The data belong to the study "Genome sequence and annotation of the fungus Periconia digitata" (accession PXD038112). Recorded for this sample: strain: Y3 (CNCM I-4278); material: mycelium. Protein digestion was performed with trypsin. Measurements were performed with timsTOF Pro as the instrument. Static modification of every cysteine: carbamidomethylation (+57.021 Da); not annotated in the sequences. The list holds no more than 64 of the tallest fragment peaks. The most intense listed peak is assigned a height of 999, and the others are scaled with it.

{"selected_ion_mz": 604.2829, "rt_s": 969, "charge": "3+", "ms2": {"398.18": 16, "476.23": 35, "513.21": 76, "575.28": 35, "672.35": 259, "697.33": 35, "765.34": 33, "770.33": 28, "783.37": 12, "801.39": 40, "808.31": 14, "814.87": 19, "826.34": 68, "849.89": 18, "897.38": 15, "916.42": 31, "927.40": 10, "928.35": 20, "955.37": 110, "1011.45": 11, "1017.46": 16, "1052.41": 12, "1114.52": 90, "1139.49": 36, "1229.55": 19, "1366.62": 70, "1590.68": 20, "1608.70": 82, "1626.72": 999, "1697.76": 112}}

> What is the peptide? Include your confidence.
LAPYHDPTDEPVAEEK - very high

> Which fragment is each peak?
mz,ion
398.18,internal PYH
476.23,y4+
513.21,internal PYHD
672.35,y6+
697.33,b6+
765.34,y13++
783.37,y7-H2O+
801.39,y7+
916.42,y8+
1017.46,y9+
1114.52,y10+
1139.49,b10+
1229.55,y11+
1366.62,y12+
1608.70,y14-H2O+
1626.72,y14+
1697.76,y15+

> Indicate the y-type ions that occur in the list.
y4, y6, y7, y8, y9, y10, y11, y12, y13, y14 and y15.

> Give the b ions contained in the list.
b6 and b10.

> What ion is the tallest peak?
The annotation at m/z 1626.72 is y14+, which stands for the last 14 residues (PYHDPTDEPVAEEK), charge 1+.